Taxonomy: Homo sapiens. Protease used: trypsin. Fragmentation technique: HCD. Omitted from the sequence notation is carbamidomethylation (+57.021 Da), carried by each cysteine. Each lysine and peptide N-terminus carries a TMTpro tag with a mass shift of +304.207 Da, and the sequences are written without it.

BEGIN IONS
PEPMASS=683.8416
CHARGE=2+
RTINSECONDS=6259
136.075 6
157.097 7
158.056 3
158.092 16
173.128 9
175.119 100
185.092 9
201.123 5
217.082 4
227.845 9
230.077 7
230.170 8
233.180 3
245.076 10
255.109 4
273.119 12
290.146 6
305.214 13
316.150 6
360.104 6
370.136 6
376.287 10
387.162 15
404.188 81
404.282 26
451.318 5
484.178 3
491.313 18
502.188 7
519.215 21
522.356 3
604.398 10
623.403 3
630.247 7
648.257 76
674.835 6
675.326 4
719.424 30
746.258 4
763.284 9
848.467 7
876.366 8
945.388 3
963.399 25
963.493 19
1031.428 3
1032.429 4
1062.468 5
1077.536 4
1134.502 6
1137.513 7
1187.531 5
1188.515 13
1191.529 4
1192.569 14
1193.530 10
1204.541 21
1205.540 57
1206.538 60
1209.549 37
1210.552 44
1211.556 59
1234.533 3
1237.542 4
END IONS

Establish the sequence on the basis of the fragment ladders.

Precursor record: m/z 683.8416 | charge 2+ | neutral mass 1365.669 Da.

From a start of water plus a proton (19.018), the y ions read from the C-terminal end:
y1 175.119: +156.101 = R
y2 290.146: +115.027 = D
y3 404.188: +114.042 = N
y4 519.215: +115.027 = D
y5 648.257: +129.042 = E
y6 763.284: +115.027 = D
y7 876.366: +113.082 = L/I
y8 963.399: +87.033 = S
Intact peptide (MH+) less the final y ion: 403.28 = V with the terminal +304.21

Start at 1.007 (a proton) and follow the b series from the N-terminus:
b1 404.282: +403.275 = V with the terminal +304.21
b2 491.313: +87.031 = S
b3 604.398: +113.085 = L/I
b4 719.424: +115.026 = D
b5 848.467: +129.043 = E
b6 963.493: +115.026 = D
b7 1077.536: +114.043 = N
b8 1192.569: +115.033 = D
From the last b ion up to MH+ less water: 156.10 = R

Spectrum assigned to VSLDEDNDR (calc. 1365.670 Da). The steps do not tell L from I, so the letters chosen there are not shown by the ladders.

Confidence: 99%
Fragment assignments: 158.092 -> y1-NH3; 173.128 -> int SL-CO; 175.119 -> y1; 201.123 -> int SL; 217.082 -> int DE-CO; 230.077 -> int DN; 245.076 -> int DE; 273.119 -> y2-NH3; 290.146 -> y2; 305.214 -> intact tag; 316.150 -> int SLD; 360.104 -> int DED; 376.287 -> a1; 387.162 -> y3-NH3; 404.188 -> y3; 404.282 -> b1; 491.313 -> b2; 502.188 -> y4-NH3; 519.215 -> y4; 604.398 -> b3; 630.247 -> y5-H2O; 648.257 -> y5; 674.835 -> parent-H2O^2; 675.326 -> parent-NH3^2; 719.424 -> b4; 746.258 -> y6-NH3; 763.284 -> y6; 848.467 -> b5; 876.366 -> y7; 945.388 -> y8-H2O; 963.399 -> y8; 963.493 -> b6; 1077.536 -> b7; 1192.569 -> b8